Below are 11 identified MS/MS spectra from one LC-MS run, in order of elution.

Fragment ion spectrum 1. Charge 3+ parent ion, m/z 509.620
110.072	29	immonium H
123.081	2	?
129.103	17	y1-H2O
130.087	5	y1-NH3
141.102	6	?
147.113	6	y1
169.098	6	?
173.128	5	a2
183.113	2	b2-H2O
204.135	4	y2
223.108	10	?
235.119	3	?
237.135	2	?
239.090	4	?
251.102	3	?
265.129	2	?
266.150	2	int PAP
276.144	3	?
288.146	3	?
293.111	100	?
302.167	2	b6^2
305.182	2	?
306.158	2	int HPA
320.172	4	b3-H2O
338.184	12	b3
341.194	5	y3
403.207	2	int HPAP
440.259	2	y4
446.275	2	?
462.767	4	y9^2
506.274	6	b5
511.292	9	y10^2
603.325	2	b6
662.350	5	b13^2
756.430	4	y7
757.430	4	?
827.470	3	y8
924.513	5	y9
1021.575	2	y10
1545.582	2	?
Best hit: TVHPAPPASTKVHGK
Reliability: 0.99

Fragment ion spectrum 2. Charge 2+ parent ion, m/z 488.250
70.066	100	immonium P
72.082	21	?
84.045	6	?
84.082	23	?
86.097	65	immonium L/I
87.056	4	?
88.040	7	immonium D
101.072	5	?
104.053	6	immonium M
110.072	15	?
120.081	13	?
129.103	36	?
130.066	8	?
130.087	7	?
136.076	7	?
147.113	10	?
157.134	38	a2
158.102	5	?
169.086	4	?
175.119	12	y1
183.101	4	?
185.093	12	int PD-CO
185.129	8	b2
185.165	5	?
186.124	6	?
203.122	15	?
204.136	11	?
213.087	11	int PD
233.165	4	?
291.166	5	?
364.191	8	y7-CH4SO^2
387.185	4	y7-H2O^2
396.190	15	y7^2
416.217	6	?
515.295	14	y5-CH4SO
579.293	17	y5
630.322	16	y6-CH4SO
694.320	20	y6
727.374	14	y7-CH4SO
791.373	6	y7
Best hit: ALPDGSM(ox)IR
Reliability: 0.99

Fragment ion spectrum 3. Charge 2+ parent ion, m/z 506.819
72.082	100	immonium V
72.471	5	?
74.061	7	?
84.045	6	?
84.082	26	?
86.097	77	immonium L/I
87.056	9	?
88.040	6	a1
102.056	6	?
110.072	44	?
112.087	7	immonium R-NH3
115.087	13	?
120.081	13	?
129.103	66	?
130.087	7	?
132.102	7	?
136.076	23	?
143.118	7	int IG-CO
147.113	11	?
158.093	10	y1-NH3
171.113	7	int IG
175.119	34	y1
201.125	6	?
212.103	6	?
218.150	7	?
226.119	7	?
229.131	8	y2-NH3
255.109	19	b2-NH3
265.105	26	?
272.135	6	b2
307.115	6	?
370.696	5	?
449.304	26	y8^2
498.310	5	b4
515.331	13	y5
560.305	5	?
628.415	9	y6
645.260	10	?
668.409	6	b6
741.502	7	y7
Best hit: DRLIGIVAR
Reliability: 0.99

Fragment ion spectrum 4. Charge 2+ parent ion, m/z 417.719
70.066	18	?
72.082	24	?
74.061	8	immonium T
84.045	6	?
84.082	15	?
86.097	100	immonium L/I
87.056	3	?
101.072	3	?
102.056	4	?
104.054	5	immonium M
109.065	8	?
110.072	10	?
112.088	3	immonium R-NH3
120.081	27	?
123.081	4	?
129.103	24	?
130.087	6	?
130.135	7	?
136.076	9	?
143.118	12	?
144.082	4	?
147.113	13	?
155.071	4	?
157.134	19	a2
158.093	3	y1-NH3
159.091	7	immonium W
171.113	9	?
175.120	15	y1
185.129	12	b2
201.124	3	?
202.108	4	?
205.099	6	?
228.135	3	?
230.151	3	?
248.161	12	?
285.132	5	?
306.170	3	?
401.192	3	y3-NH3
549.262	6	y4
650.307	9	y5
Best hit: LATMWGR
Reliability: 0.90

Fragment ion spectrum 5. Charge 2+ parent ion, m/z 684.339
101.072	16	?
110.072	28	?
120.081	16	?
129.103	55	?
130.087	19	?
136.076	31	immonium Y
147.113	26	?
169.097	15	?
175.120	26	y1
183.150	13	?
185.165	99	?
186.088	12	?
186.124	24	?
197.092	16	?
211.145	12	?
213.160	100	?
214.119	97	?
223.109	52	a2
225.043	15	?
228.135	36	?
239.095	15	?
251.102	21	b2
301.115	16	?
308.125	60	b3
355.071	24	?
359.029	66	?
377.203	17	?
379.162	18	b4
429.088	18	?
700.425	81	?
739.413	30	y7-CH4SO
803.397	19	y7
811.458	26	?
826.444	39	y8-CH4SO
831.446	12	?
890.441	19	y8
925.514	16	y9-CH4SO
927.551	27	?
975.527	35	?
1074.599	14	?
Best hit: SYGAVSPGDLVM(ox)R
Reliability: 0.99

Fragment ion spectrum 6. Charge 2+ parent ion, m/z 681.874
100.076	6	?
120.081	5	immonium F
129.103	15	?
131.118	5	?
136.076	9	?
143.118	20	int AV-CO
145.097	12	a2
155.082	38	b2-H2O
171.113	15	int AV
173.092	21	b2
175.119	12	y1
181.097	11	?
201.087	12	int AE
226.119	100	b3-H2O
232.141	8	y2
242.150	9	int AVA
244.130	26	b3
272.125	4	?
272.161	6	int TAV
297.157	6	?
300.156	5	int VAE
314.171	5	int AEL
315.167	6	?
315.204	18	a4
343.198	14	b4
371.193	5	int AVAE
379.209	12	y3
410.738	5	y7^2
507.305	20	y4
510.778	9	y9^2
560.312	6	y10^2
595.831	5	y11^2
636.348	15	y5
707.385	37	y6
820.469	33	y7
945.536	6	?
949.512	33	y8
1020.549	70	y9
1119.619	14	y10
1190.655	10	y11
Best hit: ATAVAELAEKFGR
Reliability: 0.99

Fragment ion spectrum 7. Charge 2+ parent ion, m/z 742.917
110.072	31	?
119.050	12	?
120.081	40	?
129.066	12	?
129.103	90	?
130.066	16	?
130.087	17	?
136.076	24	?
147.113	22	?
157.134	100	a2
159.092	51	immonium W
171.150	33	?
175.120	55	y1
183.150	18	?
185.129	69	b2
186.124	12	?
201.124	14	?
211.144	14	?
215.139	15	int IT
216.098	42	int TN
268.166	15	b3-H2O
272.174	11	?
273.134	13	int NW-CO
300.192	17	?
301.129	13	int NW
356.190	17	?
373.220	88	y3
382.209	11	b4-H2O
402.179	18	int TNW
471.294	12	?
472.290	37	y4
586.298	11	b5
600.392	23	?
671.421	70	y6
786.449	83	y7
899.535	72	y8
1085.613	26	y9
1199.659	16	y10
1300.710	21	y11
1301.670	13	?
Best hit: AITNWLDAKVPTR
Reliability: 0.99

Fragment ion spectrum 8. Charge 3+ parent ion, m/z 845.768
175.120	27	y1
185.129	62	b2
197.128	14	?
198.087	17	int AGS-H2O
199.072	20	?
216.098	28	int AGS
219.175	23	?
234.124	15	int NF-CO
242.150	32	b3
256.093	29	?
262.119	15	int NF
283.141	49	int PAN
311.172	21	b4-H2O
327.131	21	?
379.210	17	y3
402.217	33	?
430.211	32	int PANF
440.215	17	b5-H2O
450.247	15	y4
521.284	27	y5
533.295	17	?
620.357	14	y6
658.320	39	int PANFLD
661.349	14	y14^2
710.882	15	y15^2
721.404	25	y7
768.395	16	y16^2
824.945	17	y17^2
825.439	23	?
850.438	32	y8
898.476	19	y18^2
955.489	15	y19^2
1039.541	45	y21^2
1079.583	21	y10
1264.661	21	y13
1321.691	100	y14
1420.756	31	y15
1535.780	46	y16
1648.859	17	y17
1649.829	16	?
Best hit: LAGSEPANFLDVGGGATKETVAAGFR
Reliability: 0.99

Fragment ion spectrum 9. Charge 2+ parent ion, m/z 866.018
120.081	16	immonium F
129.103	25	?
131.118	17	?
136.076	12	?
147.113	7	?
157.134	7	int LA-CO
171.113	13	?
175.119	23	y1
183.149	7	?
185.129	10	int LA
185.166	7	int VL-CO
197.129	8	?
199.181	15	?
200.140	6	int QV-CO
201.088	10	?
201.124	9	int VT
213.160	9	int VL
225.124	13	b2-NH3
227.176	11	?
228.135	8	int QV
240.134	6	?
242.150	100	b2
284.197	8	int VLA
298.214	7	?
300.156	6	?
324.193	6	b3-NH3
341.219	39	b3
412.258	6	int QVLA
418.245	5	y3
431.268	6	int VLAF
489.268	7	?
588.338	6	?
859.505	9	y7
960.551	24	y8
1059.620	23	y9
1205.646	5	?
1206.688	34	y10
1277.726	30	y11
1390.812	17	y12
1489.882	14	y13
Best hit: LQVLAFVTTQLVKDR
Reliability: 0.99

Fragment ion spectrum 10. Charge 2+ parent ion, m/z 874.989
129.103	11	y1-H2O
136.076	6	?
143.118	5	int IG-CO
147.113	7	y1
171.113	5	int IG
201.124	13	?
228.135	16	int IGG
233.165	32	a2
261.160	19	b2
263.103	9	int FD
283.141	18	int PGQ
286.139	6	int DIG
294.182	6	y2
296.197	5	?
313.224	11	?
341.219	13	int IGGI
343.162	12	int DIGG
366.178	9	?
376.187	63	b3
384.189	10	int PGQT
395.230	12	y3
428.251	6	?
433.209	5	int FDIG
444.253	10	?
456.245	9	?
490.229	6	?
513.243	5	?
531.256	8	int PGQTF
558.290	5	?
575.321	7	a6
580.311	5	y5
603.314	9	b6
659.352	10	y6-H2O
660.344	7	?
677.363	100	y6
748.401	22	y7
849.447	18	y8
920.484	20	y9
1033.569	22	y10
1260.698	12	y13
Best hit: LFDIGGILATAPGQTFK
Reliability: 0.99

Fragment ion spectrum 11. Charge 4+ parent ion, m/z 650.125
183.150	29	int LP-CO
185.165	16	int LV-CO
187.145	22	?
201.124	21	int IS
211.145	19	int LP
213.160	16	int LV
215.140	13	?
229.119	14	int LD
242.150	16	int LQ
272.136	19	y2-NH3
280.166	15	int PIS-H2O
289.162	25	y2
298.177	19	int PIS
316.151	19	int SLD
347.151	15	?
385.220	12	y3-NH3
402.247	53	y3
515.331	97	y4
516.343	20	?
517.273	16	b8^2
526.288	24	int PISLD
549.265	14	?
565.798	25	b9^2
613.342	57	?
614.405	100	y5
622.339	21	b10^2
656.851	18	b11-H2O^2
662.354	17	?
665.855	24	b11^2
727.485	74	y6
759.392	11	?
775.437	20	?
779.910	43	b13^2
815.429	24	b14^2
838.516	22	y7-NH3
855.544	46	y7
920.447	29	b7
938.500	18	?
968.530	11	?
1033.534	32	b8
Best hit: KEDRYLDLPISLDALQLVLLNR
Reliability: 0.99

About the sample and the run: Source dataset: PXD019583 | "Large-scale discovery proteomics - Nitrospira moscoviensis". Sampled organism(s): Nitrospira moscoviensis. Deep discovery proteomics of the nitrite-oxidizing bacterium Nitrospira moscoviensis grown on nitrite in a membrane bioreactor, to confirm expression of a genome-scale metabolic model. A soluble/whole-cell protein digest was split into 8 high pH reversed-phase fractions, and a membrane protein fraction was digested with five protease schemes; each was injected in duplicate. Sample conditions: strain: M-1; genome: NZ_CP011801.1; material: cells; medium: NOB mineral salts medium with nitrite; setting: membrane bioreactor, steady state; extract: membrane protein fraction (DDM solubilised). The peptides result from digestion with trypsin. The instrument used was Q Exactive.